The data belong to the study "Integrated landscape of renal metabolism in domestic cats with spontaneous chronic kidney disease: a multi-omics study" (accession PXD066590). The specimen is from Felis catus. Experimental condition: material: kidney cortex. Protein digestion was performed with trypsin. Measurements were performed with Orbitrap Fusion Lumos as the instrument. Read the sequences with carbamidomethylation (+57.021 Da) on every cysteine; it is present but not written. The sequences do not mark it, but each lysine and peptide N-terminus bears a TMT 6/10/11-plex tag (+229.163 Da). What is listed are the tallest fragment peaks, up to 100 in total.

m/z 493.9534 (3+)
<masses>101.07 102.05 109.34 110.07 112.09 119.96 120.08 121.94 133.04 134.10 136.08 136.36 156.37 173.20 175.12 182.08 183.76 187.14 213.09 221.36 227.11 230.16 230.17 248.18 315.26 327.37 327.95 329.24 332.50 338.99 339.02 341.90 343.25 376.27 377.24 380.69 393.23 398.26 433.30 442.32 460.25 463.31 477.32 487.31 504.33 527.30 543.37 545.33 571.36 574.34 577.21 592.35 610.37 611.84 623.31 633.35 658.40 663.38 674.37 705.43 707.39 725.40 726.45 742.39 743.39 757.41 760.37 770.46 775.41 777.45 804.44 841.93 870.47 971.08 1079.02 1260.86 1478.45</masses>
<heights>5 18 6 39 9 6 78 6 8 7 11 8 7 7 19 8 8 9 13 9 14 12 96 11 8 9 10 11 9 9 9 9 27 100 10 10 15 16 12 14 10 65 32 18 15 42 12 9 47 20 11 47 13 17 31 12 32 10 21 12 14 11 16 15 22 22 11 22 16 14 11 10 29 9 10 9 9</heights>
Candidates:
* IVESPDFSK 0.99
Mods: only the fixed ones; Monoisotopic mass: 1478.8386 Da; Precursor mass error: -0.2 ppm; Share of listed intensity explained: 40%; Species: Felis catus; Neutral mass: 1478.838 Da; Order taken from the database: none
Peak labels: 102.05 -> immonium E; 120.08 -> immonium F; 230.17 -> intact tag; 315.26 -> a1; 343.25 -> b1; 376.27 -> y1; 442.32 -> b2; 463.31 -> y2; 543.37 -> a3; 571.36 -> b3; 610.37 -> y3; 658.40 -> b4; 707.39 -> y4-18; 725.40 -> y4; 804.44 -> y5-18; 870.47 -> b6